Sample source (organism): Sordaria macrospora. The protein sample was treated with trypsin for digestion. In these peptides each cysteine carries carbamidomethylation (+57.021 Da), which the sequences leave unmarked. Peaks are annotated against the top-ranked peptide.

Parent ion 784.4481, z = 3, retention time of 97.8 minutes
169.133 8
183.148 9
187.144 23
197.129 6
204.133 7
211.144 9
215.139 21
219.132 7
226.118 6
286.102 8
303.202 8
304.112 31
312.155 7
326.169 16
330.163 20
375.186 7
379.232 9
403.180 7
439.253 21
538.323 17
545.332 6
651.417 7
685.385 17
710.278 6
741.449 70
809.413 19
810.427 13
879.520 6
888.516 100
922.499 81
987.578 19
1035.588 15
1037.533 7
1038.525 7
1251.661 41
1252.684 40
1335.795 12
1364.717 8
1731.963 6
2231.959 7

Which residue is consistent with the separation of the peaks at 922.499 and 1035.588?
Gap 113.089: leucine or isoleucine (L/I), residue mass 113.084.

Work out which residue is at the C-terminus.
Lysine, i.e. K.

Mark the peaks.
888.516 y8, 922.499 b9, 741.449 y7, 1251.661 b12, 187.144 a2, 215.139 b2, 439.253 internal-PVEI, 330.163 internal-LTD, 987.578 y9, 809.413 b8, 538.323 internal-PVEIV, 326.169 internal-PVE, 1035.588 b10, 1364.717 b13, 303.202 y3, 204.133 y2, 312.155 internal-LTD-H2O, 197.129 b2-H2O, 545.332 y5

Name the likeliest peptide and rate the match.
TLTAVHDAILTDLVFPVEIVGK - 99%

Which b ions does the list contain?
b2, b8, b9, b10, b12 and b13.

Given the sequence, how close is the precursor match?
The mass error is +3.3 ppm, as the calculated m/z is 784.4455.

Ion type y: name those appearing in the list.
y2, y3, y5, y7, y8 and y9.